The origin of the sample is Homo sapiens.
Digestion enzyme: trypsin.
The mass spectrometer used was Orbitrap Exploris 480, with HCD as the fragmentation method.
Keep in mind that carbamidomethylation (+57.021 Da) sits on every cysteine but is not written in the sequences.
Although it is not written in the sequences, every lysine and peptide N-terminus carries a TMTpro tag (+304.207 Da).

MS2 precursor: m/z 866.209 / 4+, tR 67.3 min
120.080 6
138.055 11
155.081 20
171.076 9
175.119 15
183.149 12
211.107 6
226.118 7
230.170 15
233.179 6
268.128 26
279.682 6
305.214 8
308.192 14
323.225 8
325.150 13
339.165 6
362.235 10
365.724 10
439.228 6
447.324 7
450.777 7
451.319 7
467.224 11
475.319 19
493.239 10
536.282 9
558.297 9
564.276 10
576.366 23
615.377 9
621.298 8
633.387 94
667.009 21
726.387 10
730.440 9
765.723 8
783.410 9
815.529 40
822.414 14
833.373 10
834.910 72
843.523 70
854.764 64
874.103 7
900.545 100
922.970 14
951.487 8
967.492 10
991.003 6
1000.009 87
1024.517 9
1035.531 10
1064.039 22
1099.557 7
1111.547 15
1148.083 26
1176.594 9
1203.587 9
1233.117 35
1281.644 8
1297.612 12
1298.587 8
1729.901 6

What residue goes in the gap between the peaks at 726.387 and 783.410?
That is a gap of 57.023, so it matches glycine (G) (residue mass 57.021).

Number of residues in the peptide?
It contains 33 residues.

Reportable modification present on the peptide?
Yes, it carries oxidation on P9.

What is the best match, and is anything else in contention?
GLTGPIGPP(+15.99)GPAGAPGDKGESGPSGPAGPTGAR - 85% / something unlisted - 15%

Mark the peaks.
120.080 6 n/a
138.055 11 n/a
155.081 20 internal-GP
171.076 9 internal-P(+15.99)G
175.119 15 y(1)
183.149 12 n/a
211.107 6 internal-PP(+15.99)
226.118 7 internal-GPA
230.170 15 n/a
233.179 6 n/a
268.128 26 internal-GPP(+15.99)
279.682 6 n/a
305.214 8 intact tag
308.192 14 n/a
323.225 8 n/a
325.150 13 internal-GPP(+15.99)G
339.165 6 internal-P(+15.99)GPA
362.235 10 b(1)
365.724 10 n/a
439.228 6 n/a
447.324 7 a(2)
450.777 7 n/a
451.319 7 n/a
467.224 11 internal-P(+15.99)GPAGA
475.319 19 b(2)
493.239 10 internal-PP(+15.99)GPAG
536.282 9 n/a
558.297 9 y(6)
564.276 10 n/a
576.366 23 b(3)
615.377 9 b(4)-H2O
621.298 8 n/a
633.387 94 b(4)
667.009 21 y(19)+++
726.387 10 y(8)
730.440 9 b(5)
765.723 8 y(23)+++
783.410 9 y(9)
815.529 40 a(6)
822.414 14 y(25)+++
833.373 10 n/a
834.910 72 n/a
843.523 70 b(6)
854.764 64 y(26)+++
874.103 7 n/a
900.545 100 b(7)
922.970 14 y(17)++
951.487 8 y(18)++
967.492 10 y(11)
991.003 6 y(19)-H2O++
1000.009 87 y(19)++
1024.517 9 y(12)
1035.531 10 y(20)++
1064.039 22 y(21)++
1099.557 7 y(22)++
1111.547 15 y(13)
1148.083 26 y(23)++
1176.594 9 y(24)++
1203.587 9 n/a
1233.117 35 y(25)++
1281.644 8 y(26)++
1297.612 12 y(15)
1298.587 8 n/a
1729.901 6 y(16)

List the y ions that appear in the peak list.
y1, y6, y8, y9, y11, y12, y13, y15, y16, y17, y18, y19, y20, y21, y22, y23, y24, y25 and y26.